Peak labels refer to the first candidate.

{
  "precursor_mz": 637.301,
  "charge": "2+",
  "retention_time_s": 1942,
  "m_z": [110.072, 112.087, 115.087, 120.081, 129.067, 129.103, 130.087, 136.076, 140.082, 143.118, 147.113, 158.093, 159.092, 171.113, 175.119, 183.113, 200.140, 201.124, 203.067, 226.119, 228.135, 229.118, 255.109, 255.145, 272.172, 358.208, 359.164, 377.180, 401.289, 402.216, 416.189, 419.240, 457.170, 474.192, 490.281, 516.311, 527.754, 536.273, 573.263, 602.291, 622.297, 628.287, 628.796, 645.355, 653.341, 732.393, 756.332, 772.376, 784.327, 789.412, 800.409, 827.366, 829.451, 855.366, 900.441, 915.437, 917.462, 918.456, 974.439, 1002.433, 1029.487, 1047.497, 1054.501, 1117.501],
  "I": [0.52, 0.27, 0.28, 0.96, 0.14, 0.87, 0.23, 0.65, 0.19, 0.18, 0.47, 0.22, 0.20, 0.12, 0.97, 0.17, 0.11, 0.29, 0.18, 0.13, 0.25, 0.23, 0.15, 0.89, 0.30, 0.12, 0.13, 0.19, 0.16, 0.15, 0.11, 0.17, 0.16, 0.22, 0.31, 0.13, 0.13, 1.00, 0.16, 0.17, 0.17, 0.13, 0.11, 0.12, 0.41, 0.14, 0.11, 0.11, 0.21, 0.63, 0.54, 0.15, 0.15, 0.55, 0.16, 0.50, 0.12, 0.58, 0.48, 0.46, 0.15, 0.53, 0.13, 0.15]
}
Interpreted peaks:
175.119,y(1) +R
272.172,y(2) +P
419.240,y(3) +F
490.281,y(4) +A
653.341,y(5) +Y
800.409,y(6) +F
915.437,y(7) +D
536.273,y(8)(2+) +R
203.067,b(2) +SD
359.164,b(3) +R
474.192,b(4) +D
784.327,b(6) +FY
855.366,b(7) +A
1002.433,b(8) +F
158.093,y(1)-NH3
255.145,y(2)-NH3
402.216,y(3)-NH3
527.754,y(8)-NH3(2+)
457.170,b(4)-NH3
756.332,a(6)
827.366,a(7)
974.439,a(8)
112.087,Imm-R-NH3
120.081,Imm-F
136.076,Imm-Y
Putative IDs: {"SDRDFYAFPR": 0.99}
PTMs: none
Matched intensity: 53%
Bonds covered: 8 of 9
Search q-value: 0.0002

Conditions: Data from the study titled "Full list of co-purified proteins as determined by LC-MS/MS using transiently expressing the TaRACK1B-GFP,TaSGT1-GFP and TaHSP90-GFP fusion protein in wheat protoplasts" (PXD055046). The sample analysed here came from Triticum aestivum. GFP-tagged wheat proteins TaRACK1B, TaSGT1 and TaHSP90 were transiently expressed in wheat protoplasts and immunoprecipitated to identify their co-purifying interacting proteins by LC-MS/MS. Each run holds the pull-down of one bait protein. Sample conditions: material: protoplasts; genotype: transient expression of TaSGT1-GFP; treatment: bait TaSGT1-GFP; time: 16 h after transfection; extract: immunoprecipitation eluate. Protein digestion was performed with trypsin. Fragmented using HCD.